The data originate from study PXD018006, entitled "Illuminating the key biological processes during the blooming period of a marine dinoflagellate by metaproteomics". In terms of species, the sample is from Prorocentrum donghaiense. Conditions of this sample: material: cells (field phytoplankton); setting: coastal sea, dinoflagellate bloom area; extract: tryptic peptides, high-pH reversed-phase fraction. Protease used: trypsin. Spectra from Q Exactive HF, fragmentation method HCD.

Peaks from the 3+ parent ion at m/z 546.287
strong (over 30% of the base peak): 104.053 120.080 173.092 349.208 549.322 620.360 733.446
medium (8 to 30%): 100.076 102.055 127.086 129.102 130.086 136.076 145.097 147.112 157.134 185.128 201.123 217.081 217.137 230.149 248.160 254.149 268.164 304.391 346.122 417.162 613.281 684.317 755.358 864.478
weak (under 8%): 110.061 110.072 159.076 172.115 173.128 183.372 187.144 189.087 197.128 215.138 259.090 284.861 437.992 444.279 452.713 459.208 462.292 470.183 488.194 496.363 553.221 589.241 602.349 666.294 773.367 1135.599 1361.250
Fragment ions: y(1) = 147.11; y(2) = 248.16; y(3) = 349.21; y(4) = 462.29; y(5) = 549.32; y(6) = 620.36; y(7) = 733.45; y(8) = 864.48; y(11) = 1135.60; b(2) = 173.09; b(8) = 773.37; y(1)-H2O = 129.10; y(1)-NH3 = 130.09; y(2)-H2O = 230.15; y(4)-H2O = 444.28; y(6)-H2O = 602.35; b(3)-H2O = 268.16; b(6)-H2O = 613.28; b(7)-H2O = 684.32; b(8)-H2O = 755.36; a(2) = 145.10; int. IA-CO = 157.13; int. AS = 159.08; int. IS-CO = 173.13; int. IA = 185.13; int. TI-CO = 187.14; int. SE-CO = 189.09; int. TI-H2O = 197.13; int. IS = 201.12; int. TI = 215.14; int. SE = 217.08; int. EE = 259.09; int. SEE = 346.12; int. SEEA = 417.16; int. ISEE = 459.21; immonium E = 102.06; immonium M = 104.05
Shortlist:
#1 ATISEEAAMIASLTTK | 99%
Modified residues: none
Chemical formula: C69H121N17O26S
Theoretical neutral mass: 1635.8389 Da
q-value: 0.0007
Neutral mass: 1635.839 Da